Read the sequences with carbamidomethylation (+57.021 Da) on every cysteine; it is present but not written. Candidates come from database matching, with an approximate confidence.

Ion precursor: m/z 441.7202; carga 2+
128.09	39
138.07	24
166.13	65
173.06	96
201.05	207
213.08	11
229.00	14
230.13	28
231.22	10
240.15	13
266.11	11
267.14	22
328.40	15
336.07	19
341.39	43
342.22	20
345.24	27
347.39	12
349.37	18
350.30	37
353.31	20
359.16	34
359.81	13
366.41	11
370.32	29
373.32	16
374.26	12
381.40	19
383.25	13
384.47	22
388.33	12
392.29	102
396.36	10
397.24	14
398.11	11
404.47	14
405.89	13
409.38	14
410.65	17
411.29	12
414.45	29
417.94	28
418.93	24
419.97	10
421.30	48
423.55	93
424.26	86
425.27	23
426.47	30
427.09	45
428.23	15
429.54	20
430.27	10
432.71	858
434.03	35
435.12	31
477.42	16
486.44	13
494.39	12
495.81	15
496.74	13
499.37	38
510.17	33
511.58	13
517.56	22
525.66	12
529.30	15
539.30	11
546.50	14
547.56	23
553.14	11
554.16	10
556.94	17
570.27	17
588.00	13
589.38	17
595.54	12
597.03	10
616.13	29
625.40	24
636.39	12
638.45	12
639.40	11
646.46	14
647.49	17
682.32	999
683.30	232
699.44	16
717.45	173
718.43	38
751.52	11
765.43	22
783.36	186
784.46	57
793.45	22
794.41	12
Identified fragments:
  166.13 y1
  173.06 a2
  201.05 b2
  230.13 a3
  267.14 y2
  392.29 y7++
  432.71 prec-H2O++
  510.17 y4
  625.40 y5
  682.32 y6
  683.30 y6 isotope
  717.45 b7
  718.43 b7 isotope
  765.43 y7-H2O
  783.36 y7
  784.46 y7 isotope
Leading candidate: VTGDRSTF (0.99)
Modified residues: none | Molecular formula: C37H59N11O14 | Calculated monoisotopic mass: 881.4243 Da | Precursor error: +1.8 ppm | Share of listed intensity explained: 66% | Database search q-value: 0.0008 | Source protein: D-3-phosphoglycerate dehydrogenase (serA, P35136) | Residues: 415-422 | Order taken from the database: R5-S6

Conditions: The biological source of the sample is Bacillus subtilis subsp. subtilis str. 168. Cells sonicated; optional small-protein enrichment on 8.5 nm pore styrene-divinylbenzene resin; TCEP/iodoacetamide; digestion with trypsin, Lys-C or Arg-C (RapiGest in main experiment); C18 tips; nanoLC C18 20 cm; top20 CID on Orbitrap Elite or top10 HCD on Q Exactive. Conditions of this sample: strain: 168 trp+; material: cells (intracellular proteins); extract: Lys-C digest; method: LTQ Orbitrap Elite, CID. The protein sample was treated with trypsin for digestion. Acquired with CID fragmentation. The fragment scans are low resolution (about ±0.5 m/z).